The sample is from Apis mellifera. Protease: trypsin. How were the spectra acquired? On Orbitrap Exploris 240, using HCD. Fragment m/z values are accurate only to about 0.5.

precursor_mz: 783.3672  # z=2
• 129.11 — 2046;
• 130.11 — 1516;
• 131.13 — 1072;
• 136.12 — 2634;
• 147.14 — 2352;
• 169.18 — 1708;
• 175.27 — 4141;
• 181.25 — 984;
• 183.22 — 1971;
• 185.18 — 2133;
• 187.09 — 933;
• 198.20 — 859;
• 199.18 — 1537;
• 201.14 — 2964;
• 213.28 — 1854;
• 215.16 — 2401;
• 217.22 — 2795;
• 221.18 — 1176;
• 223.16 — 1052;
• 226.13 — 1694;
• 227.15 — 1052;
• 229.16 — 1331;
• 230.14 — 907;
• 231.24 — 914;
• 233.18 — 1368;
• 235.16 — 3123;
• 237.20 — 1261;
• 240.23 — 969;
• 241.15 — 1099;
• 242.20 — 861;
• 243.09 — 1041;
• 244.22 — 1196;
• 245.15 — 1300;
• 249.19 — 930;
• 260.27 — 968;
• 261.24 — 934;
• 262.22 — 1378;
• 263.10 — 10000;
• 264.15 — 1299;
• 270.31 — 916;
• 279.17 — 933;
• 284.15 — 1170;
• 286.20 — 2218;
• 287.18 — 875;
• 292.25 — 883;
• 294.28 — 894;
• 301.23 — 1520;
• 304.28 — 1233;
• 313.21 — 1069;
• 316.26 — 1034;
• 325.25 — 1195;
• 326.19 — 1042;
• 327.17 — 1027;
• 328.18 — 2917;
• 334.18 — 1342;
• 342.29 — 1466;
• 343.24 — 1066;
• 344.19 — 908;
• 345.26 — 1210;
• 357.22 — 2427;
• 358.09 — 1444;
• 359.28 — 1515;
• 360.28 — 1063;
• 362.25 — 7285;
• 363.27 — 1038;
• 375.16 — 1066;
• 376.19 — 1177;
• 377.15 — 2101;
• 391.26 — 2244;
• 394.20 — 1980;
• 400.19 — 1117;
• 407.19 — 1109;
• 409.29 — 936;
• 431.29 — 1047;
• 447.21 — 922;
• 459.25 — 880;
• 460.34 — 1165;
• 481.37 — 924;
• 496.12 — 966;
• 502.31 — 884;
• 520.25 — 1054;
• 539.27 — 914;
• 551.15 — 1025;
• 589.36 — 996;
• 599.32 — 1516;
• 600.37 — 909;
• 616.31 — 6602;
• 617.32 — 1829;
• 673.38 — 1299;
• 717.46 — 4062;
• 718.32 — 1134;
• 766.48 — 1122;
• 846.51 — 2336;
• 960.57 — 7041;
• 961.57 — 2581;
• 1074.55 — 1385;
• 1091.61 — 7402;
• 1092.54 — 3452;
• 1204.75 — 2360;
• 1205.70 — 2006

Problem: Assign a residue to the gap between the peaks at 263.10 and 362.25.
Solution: Between the peaks lies a gap of 99.15, matching valine (V), for which the residue mass is 99.07.

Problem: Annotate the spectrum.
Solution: y1 = 175.27, y2 = 304.28, y3 = 391.26, y5 = 616.31, y6 = 717.46, y6^2+ = 359.28, y7 = 846.51, y8 = 960.57, y9 = 1091.61, y10 = 1204.75, b2 = 263.10, b3 = 362.25, y2-H2O = 286.20, y4-NH3 = 502.31, y9-NH3 = 1074.55, b2-H2O = 245.15, a2 = 235.16, a3 = 334.18, b3 isotope = 363.27, y5 isotope = 617.32, y6 isotope = 718.32, y8 isotope = 961.57, y9 isotope = 1092.54, y10 isotope = 1205.70

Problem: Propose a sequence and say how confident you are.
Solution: FDVLMNETPQSER, 99%

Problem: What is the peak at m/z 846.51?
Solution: It is y7 at m/z 846.51: the last 7 residues (ETPQSER), charge 1+.